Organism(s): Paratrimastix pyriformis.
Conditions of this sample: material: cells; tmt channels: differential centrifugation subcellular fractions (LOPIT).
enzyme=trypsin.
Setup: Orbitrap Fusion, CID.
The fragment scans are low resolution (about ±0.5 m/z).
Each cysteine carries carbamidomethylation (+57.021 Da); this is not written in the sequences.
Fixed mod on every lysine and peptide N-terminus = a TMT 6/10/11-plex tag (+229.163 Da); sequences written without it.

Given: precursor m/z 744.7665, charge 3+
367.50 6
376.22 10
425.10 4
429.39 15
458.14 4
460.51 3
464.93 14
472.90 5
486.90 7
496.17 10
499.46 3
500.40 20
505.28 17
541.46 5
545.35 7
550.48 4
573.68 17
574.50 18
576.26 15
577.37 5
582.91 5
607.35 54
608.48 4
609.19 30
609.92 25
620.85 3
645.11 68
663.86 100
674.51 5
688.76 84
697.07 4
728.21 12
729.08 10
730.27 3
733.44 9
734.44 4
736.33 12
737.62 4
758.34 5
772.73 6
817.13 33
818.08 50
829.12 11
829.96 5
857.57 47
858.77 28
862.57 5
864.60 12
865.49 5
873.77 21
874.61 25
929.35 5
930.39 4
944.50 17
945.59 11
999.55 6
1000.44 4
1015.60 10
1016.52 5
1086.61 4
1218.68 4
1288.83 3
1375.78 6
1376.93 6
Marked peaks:
688.76 b13 2+
645.11 b12 2+
857.57 y6
858.77 y6 isotope
500.40 b9 2+
573.68 b10 2+
944.50 y7
505.28 y2
429.39 y6 2+
576.26 y3
464.93 b8 2+
864.60 b17 2+
829.12 b16 2+
945.59 y7 isotope
376.22 y1
1015.60 y8
1376.93 b13 isotope
1375.78 b13
999.55 b9
577.37 y3 isotope
758.34 b6
472.90 y7 2+
1016.52 y8 isotope
1000.44 b9 isotope
1086.61 y9
1288.83 b12
Peptide call: GALMGVLGAFAASPALAEK 99%
Molecular formula: C96[13C]8H172N22[15N]2O27S; Calculated mass: 2231.2754 Da; Mass error: +1.0 ppm; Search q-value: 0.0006; Source protein: Nuclear pore complex protein (PAPYR_5333, A0ABQ8UJ38); Location: 268-286; Species: Paratrimastix pyriformis; Neutral mass: 2231.278 Da; Order not shown by the fragments: G1-V6, L7-G8, P14-L16